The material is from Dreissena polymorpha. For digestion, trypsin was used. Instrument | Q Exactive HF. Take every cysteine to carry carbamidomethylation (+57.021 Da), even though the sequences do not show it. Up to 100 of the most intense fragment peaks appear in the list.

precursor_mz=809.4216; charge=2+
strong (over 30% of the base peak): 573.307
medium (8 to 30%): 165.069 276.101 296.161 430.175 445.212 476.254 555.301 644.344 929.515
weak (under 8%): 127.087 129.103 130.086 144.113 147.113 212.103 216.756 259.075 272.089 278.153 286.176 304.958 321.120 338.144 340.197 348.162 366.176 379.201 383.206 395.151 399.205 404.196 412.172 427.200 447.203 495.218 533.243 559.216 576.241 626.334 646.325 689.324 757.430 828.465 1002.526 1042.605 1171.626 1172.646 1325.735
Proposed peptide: M[+15.9949]QK[+43.0058]EITALAPPTMK
P(correct): 90%
Other candidates: nothing close
Monoisotopic mass: 1616.8266 Da
Error: +1.3 ppm
Backbone bonds with an ion: 12 of 13
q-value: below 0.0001
Residues whose order the peaks leave open: M1-Q2
Labelled peaks: y_1-H2O+ 129.103; y_1-NH3+ 130.086; y_1+ 147.113; b_2-CH4SO+ 212.103; b_2-NH3+ 259.075; b_2+ 276.101; y_2+ 278.153; internal-ITA 286.176; internal-PPT 296.161; y_3+ 379.201; b_3-CH4SO+ 383.206; internal-PPTM 427.200; b_3-NH3+ 430.175; b_3+ 447.203; y_4+ 476.254; y_5-H2O+ 555.301; b_4-NH3+ 559.216; y_5+ 573.307; b_4+ 576.241; y_6-H2O+ 626.334; y_6+ 644.344; b_5+ 689.324; y_7+ 757.430; y_8+ 828.465; y_9+ 929.515; y_10+ 1042.605; y_11+ 1171.626